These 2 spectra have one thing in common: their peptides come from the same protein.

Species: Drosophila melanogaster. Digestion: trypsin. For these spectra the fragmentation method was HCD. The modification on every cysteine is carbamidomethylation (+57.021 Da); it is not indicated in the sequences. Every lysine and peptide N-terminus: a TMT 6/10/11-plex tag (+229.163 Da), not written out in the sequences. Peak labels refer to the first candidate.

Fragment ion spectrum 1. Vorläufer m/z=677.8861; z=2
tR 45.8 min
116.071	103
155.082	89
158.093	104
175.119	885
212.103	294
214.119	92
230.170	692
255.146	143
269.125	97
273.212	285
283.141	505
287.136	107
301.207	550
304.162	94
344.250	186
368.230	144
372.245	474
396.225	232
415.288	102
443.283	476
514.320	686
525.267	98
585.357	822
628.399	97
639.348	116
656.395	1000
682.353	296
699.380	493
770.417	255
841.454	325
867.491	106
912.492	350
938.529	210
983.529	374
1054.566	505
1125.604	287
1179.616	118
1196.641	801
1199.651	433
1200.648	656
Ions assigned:
* 656.395 = b6
* 175.119 = y1
* 585.357 = b5
* 230.170 = cleaved tag
* 514.320 = b4
* 301.207 = b1
* 283.141 = int(APGG)
* 1054.566 = y12
* 699.380 = y7
* 443.283 = b3
* 372.245 = b2
* 983.529 = y11
* 912.492 = y10
* 841.454 = y9
* 682.353 = y7-NH3
* 212.103 = int(PGG)
* 273.212 = a1
* 770.417 = y8
* 396.225 = int(PGGAI)
* 938.529 = b10
* 344.250 = a2
* 287.136 = y2-NH3
* 867.491 = b9
* 158.093 = y1-NH3
* 415.288 = a3
* 525.267 = int(PGGAIE)
* 628.399 = a6
* 304.162 = y2
* 214.119 = int(AAA)
* 155.082 = int(PG)
Top hit: AAAAAAPGGAIER
Assignment confidence: 99%

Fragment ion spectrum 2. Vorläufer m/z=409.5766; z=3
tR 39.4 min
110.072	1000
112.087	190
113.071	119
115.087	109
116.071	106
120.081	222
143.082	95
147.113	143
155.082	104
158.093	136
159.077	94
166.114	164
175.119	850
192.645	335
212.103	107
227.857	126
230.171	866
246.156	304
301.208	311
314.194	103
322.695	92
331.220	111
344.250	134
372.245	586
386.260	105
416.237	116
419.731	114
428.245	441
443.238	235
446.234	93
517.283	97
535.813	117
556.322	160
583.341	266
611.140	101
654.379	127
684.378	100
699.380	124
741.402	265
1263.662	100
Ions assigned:
* 230.171 = cleaved tag
* 175.119 = y1
* 372.245 = b2
* 428.245 = y8++
* 301.208 = b1
* 583.341 = b5
* 741.402 = y7-NH3
* 443.238 = y3-NH3
* 112.087 = imm R-NH3
* 166.114 = y2++
* 556.322 = y4-NH3
* 158.093 = y1-NH3
* 344.250 = a2
* 654.379 = b6
* 419.731 = y8-NH3++
* 331.220 = y2
* 212.103 = int(PGG)
* 155.082 = int(PG)
* 314.194 = y2-NH3
* 684.378 = y6-NH3
* 322.695 = y5++
Top hit: AAPGGAIERR
Assignment confidence: 99%

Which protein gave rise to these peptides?
ATP synthase subunit b, mitochondrial (ATPsynB, Q94516).

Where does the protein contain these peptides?
AAAAAAPGGAIER (22-34), AAPGGAIERR (26-35).

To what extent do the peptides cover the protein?
The peptides include 14 of the 243 residues of the protein (6%).